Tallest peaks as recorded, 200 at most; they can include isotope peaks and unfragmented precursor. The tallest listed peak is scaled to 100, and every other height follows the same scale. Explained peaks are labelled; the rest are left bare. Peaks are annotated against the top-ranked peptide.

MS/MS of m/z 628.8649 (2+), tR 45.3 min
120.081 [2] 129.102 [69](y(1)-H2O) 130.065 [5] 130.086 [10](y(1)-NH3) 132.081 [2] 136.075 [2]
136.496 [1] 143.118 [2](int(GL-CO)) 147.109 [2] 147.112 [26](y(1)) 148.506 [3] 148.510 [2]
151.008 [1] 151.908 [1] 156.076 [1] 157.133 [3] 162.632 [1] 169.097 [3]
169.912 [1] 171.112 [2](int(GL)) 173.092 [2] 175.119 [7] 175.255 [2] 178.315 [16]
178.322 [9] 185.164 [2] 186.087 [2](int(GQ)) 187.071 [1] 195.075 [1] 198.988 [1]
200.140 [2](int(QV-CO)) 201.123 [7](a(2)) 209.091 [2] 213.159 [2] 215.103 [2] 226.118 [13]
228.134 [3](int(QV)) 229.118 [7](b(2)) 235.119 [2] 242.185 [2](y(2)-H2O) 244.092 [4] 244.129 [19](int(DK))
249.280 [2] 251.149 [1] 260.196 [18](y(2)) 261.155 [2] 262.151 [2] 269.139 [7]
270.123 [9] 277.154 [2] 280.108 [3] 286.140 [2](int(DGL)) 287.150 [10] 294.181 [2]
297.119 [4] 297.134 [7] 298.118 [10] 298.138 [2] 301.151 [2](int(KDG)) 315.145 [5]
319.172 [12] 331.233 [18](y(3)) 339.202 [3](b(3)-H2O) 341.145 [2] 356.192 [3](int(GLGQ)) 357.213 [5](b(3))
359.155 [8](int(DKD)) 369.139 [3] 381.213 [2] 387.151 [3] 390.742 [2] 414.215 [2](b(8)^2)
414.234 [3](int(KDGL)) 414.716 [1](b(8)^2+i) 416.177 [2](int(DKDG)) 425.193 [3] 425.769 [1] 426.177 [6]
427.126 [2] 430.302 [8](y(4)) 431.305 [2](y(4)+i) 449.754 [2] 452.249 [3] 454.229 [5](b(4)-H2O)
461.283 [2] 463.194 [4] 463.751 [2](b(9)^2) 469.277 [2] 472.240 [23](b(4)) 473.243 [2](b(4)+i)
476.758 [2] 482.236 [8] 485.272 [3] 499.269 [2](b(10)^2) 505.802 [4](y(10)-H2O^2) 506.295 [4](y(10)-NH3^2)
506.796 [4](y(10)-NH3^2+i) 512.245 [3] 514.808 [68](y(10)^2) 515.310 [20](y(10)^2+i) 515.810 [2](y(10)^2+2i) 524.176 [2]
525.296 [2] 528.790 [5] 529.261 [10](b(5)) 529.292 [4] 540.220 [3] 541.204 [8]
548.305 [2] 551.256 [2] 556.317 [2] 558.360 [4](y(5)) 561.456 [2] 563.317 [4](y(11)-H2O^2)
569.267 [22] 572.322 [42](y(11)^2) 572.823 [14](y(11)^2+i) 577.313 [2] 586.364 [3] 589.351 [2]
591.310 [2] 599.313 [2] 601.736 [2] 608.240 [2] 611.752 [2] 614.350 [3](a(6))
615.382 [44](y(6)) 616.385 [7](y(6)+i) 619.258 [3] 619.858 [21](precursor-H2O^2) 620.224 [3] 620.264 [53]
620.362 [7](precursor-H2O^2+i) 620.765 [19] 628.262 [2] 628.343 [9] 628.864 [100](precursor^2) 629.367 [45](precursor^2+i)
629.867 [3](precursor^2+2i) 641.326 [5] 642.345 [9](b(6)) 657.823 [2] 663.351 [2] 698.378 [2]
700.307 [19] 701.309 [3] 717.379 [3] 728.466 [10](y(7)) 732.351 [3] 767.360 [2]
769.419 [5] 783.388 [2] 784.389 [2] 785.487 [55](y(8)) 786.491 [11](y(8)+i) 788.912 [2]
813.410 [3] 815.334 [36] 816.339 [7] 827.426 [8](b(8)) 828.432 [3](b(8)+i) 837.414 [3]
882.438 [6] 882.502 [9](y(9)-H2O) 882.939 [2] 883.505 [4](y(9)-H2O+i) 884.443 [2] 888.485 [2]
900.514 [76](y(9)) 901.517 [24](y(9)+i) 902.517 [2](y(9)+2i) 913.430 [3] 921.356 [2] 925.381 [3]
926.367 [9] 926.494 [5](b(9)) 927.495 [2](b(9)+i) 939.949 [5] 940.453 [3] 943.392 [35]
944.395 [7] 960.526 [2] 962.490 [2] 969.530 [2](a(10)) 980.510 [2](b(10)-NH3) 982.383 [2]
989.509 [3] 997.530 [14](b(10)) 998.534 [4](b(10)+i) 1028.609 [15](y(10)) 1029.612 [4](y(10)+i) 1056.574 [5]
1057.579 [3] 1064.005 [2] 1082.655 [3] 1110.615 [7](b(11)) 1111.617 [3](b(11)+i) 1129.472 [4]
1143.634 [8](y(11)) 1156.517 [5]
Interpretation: LDKDGLGQVALK (confidence 0.50); alternatively LDKDGLGQVAIK (confidence 0.50)
Neutral mass: 1255.715 Da

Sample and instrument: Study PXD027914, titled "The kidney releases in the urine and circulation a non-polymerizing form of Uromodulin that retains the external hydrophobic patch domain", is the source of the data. Experimental condition: organism: Homo sapiens; method: Orbitrap Fusion Lumos, trypsin digest, EThcD. Digestion: trypsin. Spectra were acquired by HCD fragmentation.